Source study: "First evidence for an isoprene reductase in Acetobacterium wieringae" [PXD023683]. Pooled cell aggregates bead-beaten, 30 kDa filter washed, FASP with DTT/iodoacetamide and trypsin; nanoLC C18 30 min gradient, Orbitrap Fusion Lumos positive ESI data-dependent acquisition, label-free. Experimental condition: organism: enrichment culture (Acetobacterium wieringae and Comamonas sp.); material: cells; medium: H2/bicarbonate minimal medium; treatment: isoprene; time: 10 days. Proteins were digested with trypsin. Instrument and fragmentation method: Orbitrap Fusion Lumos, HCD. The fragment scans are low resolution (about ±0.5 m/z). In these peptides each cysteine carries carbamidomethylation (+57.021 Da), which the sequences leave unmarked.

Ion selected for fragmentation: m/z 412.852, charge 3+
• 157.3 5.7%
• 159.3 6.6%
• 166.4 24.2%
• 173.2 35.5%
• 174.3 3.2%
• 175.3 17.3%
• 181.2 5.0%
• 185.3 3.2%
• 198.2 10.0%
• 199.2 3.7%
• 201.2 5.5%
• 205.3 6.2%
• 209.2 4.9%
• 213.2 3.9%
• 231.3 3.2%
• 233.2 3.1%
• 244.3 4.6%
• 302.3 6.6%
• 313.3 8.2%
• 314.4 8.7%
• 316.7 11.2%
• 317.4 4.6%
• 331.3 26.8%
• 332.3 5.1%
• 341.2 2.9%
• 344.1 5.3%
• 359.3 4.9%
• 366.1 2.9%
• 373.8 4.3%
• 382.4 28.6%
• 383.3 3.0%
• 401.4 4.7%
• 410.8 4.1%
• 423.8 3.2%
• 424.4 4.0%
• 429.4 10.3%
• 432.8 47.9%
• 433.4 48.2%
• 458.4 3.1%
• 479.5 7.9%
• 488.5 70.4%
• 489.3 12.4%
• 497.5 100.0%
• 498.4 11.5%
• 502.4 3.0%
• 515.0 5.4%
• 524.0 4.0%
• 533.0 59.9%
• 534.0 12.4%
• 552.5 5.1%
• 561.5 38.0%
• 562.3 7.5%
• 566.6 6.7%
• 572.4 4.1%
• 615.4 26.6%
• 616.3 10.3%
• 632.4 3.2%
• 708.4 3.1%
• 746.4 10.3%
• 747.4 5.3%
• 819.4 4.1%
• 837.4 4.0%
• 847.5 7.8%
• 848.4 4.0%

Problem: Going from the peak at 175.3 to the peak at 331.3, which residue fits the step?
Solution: The difference is 156.0, which corresponds to arginine (R), residue mass 156.1.

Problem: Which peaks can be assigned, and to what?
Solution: 159.3 (Imm-W), 166.4 (y2++), 173.2 (b2), 175.3 (y1), 244.3 (b3), 313.3 (y2-H2O), 314.4 (y2-NH3), 316.7 (y4++), 331.3 (y2), 382.4 (y5++), 429.4 (y3-NH3), 432.8 (y6++), 488.5 (y7-H2O++), 497.5 (y7++), 533.0 (y8++), 561.5 (y9++), 615.4 (y4-NH3), 616.3 (y4-NH3 M+1), 632.4 (y4), 746.4 (y5-NH3), 747.4 (y5-NH3 M+1)

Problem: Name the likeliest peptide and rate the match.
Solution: DGAETMWDRR
Est. probability: 0.99
Competing matches: n/a

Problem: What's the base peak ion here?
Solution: That's y7++ at m/z 497.5, in other words the last 7 residues (ETMWDRR), charge 2+.

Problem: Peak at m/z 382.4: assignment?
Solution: The ion y5++ accounts for m/z 382.4: the last 5 residues (MWDRR), charge 2+.